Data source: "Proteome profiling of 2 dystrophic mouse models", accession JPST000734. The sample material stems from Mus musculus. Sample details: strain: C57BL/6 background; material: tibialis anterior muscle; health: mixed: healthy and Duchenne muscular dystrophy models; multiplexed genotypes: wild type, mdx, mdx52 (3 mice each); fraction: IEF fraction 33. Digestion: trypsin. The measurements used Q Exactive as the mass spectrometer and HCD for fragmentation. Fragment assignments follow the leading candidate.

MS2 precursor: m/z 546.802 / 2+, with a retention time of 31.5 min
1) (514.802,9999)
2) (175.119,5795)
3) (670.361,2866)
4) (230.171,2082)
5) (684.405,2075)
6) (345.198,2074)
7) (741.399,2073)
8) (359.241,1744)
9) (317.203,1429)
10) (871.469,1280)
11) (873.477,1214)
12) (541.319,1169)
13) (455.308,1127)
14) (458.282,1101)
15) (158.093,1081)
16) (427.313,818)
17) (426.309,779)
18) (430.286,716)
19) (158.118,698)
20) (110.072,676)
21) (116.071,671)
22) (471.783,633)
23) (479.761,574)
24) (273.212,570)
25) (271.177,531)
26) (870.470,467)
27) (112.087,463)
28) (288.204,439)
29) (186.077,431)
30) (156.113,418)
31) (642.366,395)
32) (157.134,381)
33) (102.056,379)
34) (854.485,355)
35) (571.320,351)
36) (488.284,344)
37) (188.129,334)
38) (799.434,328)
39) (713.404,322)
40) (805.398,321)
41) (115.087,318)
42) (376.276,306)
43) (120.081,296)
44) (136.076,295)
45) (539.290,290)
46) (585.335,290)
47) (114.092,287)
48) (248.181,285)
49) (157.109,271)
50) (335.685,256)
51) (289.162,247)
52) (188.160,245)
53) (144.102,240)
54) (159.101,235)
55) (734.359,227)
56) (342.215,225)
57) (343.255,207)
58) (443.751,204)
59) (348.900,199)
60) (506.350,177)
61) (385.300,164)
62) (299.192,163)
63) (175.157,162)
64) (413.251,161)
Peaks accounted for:
mz,ion
175.12,y1
288.20,y2
359.24,y3
488.28,y4
345.20,b1
458.28,b2
734.36,b4
805.40,b5
157.11,y1-H2O
158.09,y1-NH3
271.18,y2-NH3
342.22,y3-NH3
571.32,y5-CH4SO
684.41,y6-CH4SO
541.32,b3-CH4SO
670.36,b4-CH4SO
741.40,b5-CH4SO
854.49,b6-CH4SO
317.20,a1
430.29,a2
514.80,parent-CH4SO++
102.06,imm E
112.09,imm R-NH3
230.17,cleaved tag
Proposed peptide: [TMT6plex]-DLM[Oxidation]EAIR
Assignment confidence: 95%
Molecular formula: C43[13C]4H82N11[15N]O15S
Organism: Mus musculus
Observed mass: 1091.589 Da
Stretches of unproven order: none